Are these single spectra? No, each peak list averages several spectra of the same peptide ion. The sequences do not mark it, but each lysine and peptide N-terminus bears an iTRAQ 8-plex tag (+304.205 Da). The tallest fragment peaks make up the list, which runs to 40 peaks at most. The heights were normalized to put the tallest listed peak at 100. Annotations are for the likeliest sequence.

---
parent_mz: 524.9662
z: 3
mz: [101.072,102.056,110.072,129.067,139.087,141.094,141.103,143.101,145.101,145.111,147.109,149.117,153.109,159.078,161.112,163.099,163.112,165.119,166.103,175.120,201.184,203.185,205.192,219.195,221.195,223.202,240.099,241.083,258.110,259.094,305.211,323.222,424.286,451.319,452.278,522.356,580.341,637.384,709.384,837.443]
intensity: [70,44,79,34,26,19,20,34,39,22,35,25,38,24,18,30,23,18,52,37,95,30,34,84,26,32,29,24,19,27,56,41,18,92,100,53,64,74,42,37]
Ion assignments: 451.319 y1 +K, 522.356 y2 +A, 637.384 y3 +N[Deamidated], 452.278 b1 +F, 580.341 b2 +Q, 709.384 b3 +E, 837.443 b4 +Q, 424.286 a1, 101.072 immonium Q, 102.056 immonium E, 305.211 intact tag
Possible peptides: {"FQEQVN[Deamidated]AK": "very high, 99%"}
Modifications: deamidation on N6 | Chemical formula: C56[13C]14H113N17[15N]2O21 | Calculated mass: 1571.8769 Da | Share of listed intensity explained: 39% | Backbone bonds with an ion: 7 of 7 | Taxon: Escherichia coli | Order not fixed by the main ion series: none

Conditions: The origin of the sample is Escherichia coli. Fragmentation used: HCD.